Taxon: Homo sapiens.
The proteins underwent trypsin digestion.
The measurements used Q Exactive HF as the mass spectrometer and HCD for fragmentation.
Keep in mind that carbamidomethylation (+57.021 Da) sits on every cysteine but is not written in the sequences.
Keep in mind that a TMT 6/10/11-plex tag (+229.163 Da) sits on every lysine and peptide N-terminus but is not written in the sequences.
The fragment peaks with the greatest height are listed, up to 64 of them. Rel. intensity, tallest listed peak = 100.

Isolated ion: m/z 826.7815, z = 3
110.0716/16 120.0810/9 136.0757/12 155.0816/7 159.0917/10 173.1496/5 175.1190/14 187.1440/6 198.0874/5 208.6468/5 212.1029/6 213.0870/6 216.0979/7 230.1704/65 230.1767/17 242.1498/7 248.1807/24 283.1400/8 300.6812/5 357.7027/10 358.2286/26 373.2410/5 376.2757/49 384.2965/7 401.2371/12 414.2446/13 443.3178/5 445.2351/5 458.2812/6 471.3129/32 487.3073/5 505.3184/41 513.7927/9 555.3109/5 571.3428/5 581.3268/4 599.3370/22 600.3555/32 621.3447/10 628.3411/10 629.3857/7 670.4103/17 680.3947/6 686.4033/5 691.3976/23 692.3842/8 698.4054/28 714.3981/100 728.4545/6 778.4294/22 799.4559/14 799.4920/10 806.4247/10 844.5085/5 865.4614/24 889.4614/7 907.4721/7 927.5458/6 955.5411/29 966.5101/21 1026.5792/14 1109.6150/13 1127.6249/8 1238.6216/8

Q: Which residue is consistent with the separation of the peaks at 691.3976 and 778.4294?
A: Between the peaks lies a gap of 87.0318, matching serine (S), for which the residue mass is 87.0320.

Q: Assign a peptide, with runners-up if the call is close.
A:
- QIENLQATLGSQTSSWEK (almost certain, 99%)

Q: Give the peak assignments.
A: 376.2757 [y1] | 505.3184 [y2] | 691.3976 [y3] | 778.4294 [y4] | 865.4614 [y5] | 966.5101 [y6] | 1238.6216 [y9] | 358.2286 [b1] | 471.3129 [b2] | 600.3555 [b3] | 714.3981 [b4] | 955.5411 [b6] | 1026.5792 [b7] | 1127.6249 [b8] | 487.3073 [y2-H2O] | 1109.6150 [b8-H2O] | 443.3178 [a2] | 686.4033 [a4] | 927.5458 [a6] | 198.0874 [internal SQ-H2O] | 216.0979 [internal SQ] | 242.1498 [internal LQ] | 159.0917 [Imm-W] | 230.1704 [cleaved tag]